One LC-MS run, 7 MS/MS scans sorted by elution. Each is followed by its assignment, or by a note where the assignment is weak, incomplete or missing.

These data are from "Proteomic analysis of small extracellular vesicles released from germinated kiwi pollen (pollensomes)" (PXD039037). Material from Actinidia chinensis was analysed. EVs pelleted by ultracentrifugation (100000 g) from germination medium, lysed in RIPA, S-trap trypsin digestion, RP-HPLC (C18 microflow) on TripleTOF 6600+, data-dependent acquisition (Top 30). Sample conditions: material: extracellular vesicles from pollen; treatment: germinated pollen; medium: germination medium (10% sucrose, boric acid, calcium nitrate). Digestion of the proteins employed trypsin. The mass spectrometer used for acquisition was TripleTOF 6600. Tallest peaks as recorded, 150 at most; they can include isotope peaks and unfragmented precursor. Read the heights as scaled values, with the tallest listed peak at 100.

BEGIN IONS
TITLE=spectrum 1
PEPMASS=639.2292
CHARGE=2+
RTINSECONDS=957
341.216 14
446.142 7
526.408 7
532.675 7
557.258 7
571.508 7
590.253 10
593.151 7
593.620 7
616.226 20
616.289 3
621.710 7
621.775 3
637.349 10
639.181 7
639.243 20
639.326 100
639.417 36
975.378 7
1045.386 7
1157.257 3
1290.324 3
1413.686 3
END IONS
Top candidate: no confident match

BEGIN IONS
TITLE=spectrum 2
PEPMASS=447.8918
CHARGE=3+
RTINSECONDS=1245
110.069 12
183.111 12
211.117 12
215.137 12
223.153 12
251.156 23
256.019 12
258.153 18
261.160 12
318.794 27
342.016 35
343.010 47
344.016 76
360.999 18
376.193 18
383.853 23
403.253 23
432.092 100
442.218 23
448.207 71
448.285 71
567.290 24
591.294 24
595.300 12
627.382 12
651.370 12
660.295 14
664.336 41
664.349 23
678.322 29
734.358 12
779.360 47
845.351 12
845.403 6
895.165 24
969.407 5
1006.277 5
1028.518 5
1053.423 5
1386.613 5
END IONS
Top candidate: HLPENSPSFASR, probability 60%
Interpreted peaks:
567.290 → y5
664.336 → y6
376.193 → y7(2+)
251.156 → b2
591.294 → b5
678.322 → b6
734.358 → y7-NH3
223.153 → a2
442.218 → precursor-NH3(3+)
110.069 → immonium H

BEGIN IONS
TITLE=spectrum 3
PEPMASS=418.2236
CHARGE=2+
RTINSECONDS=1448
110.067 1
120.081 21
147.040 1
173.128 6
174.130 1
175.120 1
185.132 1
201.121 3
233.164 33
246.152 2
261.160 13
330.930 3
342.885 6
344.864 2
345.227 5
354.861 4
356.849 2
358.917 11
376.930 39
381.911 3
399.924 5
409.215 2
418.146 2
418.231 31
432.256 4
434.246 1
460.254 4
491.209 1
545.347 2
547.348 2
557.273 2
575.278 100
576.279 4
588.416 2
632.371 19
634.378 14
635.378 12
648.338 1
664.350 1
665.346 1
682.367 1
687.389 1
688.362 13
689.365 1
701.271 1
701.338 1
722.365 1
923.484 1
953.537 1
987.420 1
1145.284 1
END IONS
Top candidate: FLDDVAR, probability 90%
Interpreted peaks:
175.120 → y1
246.152 → y2
345.227 → y3
460.254 → y4
575.278 → y5
688.362 → y6
261.160 → b2
491.209 → b4
557.273 → y5-H2O
233.164 → a2
409.215 → precursor-H2O(2+)
120.081 → immonium F
576.279 → y5 isotope
689.365 → y6 isotope

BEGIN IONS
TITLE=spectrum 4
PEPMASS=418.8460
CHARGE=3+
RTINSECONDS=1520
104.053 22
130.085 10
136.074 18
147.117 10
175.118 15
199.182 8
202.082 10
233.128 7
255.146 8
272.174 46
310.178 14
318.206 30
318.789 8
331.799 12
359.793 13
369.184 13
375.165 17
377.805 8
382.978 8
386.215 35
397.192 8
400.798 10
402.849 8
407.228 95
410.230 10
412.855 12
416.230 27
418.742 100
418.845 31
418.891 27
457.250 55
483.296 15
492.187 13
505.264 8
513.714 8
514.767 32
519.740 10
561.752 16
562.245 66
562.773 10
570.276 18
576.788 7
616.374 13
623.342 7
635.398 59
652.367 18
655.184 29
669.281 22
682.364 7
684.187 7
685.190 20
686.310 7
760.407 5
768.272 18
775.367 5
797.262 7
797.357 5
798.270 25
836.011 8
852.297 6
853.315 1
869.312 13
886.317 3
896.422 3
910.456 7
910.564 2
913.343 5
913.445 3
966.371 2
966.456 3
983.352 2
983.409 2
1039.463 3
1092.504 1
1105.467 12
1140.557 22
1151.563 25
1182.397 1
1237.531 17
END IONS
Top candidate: unidentified

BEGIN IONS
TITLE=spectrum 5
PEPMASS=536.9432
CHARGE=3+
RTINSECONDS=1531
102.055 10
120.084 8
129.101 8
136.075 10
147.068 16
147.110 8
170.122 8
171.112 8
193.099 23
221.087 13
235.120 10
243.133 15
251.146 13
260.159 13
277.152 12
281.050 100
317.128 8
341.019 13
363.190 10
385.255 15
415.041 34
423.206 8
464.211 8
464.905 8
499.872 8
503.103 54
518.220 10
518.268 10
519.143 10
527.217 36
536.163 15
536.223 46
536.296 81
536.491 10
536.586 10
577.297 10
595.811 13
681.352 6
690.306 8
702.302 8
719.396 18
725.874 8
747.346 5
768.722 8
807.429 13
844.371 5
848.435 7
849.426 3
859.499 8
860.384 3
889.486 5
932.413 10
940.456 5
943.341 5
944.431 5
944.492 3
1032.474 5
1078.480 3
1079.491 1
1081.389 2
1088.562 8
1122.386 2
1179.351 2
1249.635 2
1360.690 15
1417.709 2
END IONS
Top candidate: not identified

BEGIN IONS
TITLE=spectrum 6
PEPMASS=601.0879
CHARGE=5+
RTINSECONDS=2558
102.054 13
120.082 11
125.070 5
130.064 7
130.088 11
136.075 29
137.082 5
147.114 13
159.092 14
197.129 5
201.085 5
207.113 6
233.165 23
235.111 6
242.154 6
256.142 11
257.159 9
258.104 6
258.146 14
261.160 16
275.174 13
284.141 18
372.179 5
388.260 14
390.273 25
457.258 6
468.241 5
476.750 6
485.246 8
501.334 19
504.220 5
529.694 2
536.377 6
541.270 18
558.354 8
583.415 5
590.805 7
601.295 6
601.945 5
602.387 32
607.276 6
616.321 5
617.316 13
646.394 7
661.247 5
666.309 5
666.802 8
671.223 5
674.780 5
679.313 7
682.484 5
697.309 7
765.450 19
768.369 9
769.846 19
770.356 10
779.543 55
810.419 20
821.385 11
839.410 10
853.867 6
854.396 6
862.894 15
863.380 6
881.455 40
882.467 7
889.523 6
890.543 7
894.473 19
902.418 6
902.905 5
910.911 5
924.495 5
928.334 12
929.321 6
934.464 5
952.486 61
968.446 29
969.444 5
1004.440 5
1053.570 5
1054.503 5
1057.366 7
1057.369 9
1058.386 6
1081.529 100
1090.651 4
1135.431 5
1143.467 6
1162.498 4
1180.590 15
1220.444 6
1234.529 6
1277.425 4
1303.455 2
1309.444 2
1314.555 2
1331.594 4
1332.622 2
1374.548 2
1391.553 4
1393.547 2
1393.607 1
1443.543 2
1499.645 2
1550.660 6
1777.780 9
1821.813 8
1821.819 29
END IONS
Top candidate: unknown

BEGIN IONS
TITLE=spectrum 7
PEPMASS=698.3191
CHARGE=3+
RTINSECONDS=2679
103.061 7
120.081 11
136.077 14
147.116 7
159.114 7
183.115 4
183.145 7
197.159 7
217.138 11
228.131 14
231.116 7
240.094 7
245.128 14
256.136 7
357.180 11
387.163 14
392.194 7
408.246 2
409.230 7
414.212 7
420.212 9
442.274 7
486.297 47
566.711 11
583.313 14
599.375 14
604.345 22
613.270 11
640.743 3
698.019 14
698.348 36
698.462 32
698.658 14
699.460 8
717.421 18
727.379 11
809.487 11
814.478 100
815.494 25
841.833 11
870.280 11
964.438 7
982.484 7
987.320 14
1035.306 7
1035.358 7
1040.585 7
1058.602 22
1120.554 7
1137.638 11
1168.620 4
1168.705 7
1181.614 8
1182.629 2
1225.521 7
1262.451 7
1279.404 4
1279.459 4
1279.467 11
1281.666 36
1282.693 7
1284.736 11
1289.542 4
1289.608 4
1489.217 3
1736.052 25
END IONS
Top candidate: unassigned